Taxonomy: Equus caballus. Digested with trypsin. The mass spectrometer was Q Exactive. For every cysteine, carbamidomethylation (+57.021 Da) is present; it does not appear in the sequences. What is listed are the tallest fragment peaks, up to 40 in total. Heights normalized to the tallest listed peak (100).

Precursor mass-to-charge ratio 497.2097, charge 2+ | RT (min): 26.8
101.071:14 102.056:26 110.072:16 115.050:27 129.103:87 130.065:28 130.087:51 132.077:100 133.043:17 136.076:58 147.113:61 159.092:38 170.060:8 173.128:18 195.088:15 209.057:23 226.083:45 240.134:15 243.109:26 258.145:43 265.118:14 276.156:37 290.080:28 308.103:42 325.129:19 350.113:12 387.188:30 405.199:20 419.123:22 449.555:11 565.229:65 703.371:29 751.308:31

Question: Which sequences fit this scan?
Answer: NQWCEEK
Confidence: 99%
Alternatives: none

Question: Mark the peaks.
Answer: 147.113 y1 +K | 276.156 y2 +E | 405.199 y3 +E | 565.229 y4 +C | 751.308 y5 +W | 243.109 b2 +NQ | 129.103 y1-18 | 130.087 y1-17 | 258.145 y2-18 | 387.188 y3-18 | 226.083 b2-17 | 290.080 int. CE | 419.123 int. CEE | 101.071 imm. Q | 102.056 imm. E | 133.043 imm. C(cam) | 159.092 imm. W

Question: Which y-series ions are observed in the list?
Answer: y1, y2, y3, y4 and y5.

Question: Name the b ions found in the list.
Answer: b2.

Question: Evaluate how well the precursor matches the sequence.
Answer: By calculation the m/z is 497.2084, which means an error of +2.7 ppm.

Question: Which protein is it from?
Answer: S-phase kinase-associated protein 1-like protein (K9KFE5), residues 73 to 79.